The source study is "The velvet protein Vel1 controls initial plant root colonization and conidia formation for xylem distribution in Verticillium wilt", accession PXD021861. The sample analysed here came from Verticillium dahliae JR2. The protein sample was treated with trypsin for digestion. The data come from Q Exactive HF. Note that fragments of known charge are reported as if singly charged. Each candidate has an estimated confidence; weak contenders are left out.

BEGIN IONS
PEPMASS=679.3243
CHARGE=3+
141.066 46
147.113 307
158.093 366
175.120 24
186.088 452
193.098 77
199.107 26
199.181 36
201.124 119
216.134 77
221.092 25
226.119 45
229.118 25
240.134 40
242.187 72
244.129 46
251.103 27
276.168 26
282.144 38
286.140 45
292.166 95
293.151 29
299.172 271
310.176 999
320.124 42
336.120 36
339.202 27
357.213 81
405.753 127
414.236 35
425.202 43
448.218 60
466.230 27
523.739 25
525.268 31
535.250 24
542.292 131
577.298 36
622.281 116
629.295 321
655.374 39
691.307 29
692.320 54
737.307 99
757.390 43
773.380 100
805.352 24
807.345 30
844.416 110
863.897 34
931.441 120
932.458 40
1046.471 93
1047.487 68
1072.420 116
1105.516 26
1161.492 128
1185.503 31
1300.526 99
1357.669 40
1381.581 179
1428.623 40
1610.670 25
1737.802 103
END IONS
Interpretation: NAIKDIGYDDSSKGFDYK (0.99)
Molecular formula: C90H134N22O32; Theoretical neutral mass: 2034.9535 Da; Intensity explained: 78%; Residues whose order the peaks leave open: N1-A2, G7-Y8, G14-F15
Matched peaks:
147.113  y1
310.176  y2
425.202  y3
629.295  y5
757.390  y6
844.416  y7
931.441  y8
466.230  y8²⁺
1046.471  y9
523.739  y9²⁺
1161.492  y10
1381.581  y12
691.307  y12²⁺
805.352  y14²⁺
1737.802  y15
186.088  b2
299.172  b3
542.292  b5
655.374  b6
1105.516  b10
863.897  b16²⁺
292.166  y2-H2O
293.151  y2-NH3
282.144  b3-NH3
525.268  b5-NH3
158.093  a2
193.098  internal-GY-CO
201.124  internal-DI-CO
216.134  internal-SK
221.092  internal-GY
229.118  internal-DI
242.187  internal-IK
244.129  internal-KD
286.140  internal-DIG
320.124  internal-GFD
336.120  internal-GYD
357.213  internal-IKD
414.236  internal-KDIG
448.218  internal-KGFD